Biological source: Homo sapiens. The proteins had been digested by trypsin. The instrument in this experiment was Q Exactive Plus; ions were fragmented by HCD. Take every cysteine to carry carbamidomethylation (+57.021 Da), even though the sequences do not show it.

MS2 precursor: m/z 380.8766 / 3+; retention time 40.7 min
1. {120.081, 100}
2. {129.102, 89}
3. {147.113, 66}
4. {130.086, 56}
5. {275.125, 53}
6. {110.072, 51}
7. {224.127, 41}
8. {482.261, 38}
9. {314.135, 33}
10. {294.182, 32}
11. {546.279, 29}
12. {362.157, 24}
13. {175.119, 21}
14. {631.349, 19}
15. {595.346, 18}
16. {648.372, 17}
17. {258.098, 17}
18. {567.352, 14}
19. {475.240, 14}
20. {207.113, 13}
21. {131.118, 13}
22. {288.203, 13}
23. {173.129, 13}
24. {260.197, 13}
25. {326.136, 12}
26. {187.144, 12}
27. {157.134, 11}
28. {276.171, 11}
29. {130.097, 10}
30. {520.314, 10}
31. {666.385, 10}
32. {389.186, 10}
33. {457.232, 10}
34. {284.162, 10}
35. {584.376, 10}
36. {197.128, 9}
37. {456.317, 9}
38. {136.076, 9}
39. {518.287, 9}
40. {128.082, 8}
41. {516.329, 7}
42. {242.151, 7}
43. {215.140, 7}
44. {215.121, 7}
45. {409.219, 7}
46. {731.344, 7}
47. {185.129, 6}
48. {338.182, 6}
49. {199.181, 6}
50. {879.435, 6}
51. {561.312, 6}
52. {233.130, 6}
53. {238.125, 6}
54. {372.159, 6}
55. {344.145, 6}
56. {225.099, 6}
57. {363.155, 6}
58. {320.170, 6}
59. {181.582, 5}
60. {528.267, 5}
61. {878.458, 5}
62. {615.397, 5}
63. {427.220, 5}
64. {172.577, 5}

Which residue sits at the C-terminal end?
It is lysine (K).

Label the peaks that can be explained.
y1: 147.113
y2: 294.182
y4: 482.261
y5: 595.346
y6: 666.385
b2: 275.125
b3: 362.157
b3++: 181.582
b4: 475.240
b4++: 238.125
b5: 546.279
y1-H2O: 129.102
y1-NH3: 130.086
y2-H2O: 276.171
y6-H2O: 648.372
b3-H2O: 344.145
b3-H2O++: 172.577
b4-H2O: 457.232
b5-H2O: 528.267
a5: 518.287
internal-LA-CO: 157.134
internal-LA: 185.129
internal-LT-CO: 187.144
internal-LT-H2O: 197.128
internal-LT: 215.140
internal-HS: 225.099
internal-HSL-H2O: 320.170
internal-HSL: 338.182
internal-HSLA: 409.219
immonium H: 110.072
immonium F: 120.081

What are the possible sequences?
#1 HHSLALTSFK - 0.99

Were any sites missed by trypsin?
Missed cleavages: none.

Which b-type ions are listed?
b2, b3, b4 and b5.

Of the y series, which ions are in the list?
y1, y2, y4, y5 and y6.

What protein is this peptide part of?
tRNA-splicing endonuclease subunit Sen34 (TSEN34, Q9BSV6), residues 78 to 87.